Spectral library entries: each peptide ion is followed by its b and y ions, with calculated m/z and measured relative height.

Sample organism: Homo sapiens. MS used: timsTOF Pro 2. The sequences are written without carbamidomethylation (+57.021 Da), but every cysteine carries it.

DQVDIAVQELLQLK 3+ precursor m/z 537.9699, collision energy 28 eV
244.09 [53] [b2]
251.17 [49] [y4++]
260.20 [61] [y2]
343.16 [45] [b3]
372.24 [54] [y6++]
388.26 [25] [y3]
436.27 [54] [y7++]
458.19 [46] [b4]
485.80 [53] [y8++]
501.34 [53] [y4]
571.27 [37] [b5]
614.42 [50] [y5]
642.31 [100] [b6]
741.38 [71] [b7]
743.47 [59] [y6]
869.44 [85] [b8]
871.52 [42] [y7]
970.59 [93] [y8]
1041.63 [27] [y9]
1154.71 [5] [y10]

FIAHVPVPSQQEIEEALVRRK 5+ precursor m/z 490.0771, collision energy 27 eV
333.19 [66] [b6++]
469.26 [53] [b4]
500.80 [46] [y8++]
557.34 [100] [y9++]
568.32 [34] [b5]
621.86 [31] [y10++]
665.38 [56] [b6]
764.45 [38] [b7]
841.96 [39] [y14++]
861.50 [22] [b8]

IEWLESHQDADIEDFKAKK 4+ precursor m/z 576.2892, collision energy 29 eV
243.13 [69] [b2]
275.21 [41] [y2]
346.24 [43] [y3]
368.72 [52] [y6++]
429.21 [37] [b3]
433.24 [39] [y7++]
474.34 [24] [y4]
489.78 [69] [y8++]
542.30 [32] [b4]
547.30 [26] [y9++]
569.76 [60] [b9++]
582.82 [28] [y10++]
621.41 [43] [y5]
640.33 [39] [y11++]
662.79 [21] [b11++]
671.34 [50] [b5]
704.36 [37] [y12++]
719.34 [51] [b12++]
736.44 [83] [y6]
772.89 [31] [y13++]
816.40 [44] [y14++]
865.48 [41] [y7]
880.93 [81] [y15++]
895.43 [25] [b7]
937.47 [100] [y16++]
978.56 [24] [y8]
1014.47 [27] [b17++]
1023.49 [36] [b8]
1093.59 [20] [y9]
1138.52 [8] [b9]
1164.63 [25] [y10]
1279.65 [50] [y11]